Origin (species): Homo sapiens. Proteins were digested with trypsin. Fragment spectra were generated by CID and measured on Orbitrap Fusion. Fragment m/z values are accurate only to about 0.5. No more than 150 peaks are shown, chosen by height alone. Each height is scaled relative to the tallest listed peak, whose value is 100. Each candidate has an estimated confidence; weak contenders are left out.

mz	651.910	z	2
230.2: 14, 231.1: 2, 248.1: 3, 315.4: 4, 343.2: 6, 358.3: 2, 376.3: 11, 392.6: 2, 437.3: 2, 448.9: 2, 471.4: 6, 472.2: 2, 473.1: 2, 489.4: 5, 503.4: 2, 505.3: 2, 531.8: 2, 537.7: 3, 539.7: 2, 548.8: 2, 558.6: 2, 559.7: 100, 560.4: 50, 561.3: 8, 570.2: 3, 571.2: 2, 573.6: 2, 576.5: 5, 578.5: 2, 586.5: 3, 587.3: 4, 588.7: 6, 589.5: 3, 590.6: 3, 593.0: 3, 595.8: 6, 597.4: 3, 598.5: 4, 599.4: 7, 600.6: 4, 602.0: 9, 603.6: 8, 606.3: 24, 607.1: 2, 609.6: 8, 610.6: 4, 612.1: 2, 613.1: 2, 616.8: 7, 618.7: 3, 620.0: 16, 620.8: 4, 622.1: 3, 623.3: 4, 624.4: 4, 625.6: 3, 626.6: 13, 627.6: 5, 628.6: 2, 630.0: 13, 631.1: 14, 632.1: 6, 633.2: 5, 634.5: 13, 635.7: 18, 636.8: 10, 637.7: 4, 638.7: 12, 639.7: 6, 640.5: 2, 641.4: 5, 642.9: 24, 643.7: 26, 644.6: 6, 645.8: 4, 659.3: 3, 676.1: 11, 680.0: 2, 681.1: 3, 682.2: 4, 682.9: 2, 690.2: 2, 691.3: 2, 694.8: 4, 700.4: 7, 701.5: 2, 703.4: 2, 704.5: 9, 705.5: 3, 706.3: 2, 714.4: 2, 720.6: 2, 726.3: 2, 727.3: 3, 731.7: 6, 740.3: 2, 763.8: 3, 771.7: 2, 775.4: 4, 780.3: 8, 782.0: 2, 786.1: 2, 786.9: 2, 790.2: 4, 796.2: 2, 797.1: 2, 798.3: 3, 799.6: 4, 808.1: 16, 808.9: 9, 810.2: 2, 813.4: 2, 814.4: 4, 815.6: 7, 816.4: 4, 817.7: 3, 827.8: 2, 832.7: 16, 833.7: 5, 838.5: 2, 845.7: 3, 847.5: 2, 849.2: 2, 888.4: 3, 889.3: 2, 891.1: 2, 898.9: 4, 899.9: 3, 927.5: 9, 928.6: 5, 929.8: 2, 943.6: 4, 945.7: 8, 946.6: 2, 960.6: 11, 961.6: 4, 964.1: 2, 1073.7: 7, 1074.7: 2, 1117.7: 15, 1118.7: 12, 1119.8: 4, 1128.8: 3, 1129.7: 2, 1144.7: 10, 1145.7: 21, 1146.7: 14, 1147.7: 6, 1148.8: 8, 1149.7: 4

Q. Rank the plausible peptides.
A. [TMT6plex]-LQQTNLK[TMT6plex] (secure)

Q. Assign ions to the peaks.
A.
m/z 315.4: a1
m/z 343.2: b1
m/z 376.3: y1
m/z 489.4: y2
m/z 599.4: b3
m/z 603.6: y3
m/z 642.9: parent-H2O++
m/z 700.4: b4
m/z 701.5: b4 isotope
m/z 704.5: y4
m/z 705.5: y4 isotope
m/z 832.7: y5
m/z 833.7: y5 isotope
m/z 927.5: b6
m/z 928.6: b6 isotope
m/z 960.6: y6
m/z 961.6: y6 isotope

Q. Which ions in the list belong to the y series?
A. y1, y2, y3, y4, y5 and y6.

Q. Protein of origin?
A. Sacsin (SACS, Q9NZJ4), residues 3121 to 3127.